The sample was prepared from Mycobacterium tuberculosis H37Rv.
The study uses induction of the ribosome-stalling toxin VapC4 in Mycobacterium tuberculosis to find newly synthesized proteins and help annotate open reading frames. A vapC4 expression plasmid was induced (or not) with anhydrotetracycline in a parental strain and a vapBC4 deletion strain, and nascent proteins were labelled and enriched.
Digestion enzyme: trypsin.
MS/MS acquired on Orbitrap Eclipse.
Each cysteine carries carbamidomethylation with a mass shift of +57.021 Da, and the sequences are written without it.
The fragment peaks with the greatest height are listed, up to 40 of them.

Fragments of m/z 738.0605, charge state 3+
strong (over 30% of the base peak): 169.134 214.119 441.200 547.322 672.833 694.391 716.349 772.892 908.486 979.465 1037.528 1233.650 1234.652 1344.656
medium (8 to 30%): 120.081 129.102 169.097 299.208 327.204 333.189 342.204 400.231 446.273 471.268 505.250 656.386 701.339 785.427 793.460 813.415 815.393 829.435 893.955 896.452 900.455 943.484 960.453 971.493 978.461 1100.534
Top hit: AAALVELLSPFEADEGKAPAGR (confident, 99%)
Modifications: none | Monoisotopic mass: 2211.1535 Da | Precursor error: +2.8 ppm | Share of listed intensity explained: 46% | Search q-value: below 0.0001 | Protein's organism: Mycobacterium tuberculosis
Interpreted peaks: 120.081 -> immonium F, 169.097 -> int AP, 214.119 -> b3, 299.208 -> a4, 327.204 -> b4, 342.204 -> int LVE, 400.231 -> y4, 471.268 -> y5, 656.386 -> y7, 672.833 -> y13++, 716.349 -> y14++, 772.892 -> y15++, 785.427 -> y8, 829.435 -> y16++, 893.955 -> y17++, 900.455 -> y9, 943.484 -> y18++, 971.493 -> y10, 1100.534 -> y11, 1344.656 -> y13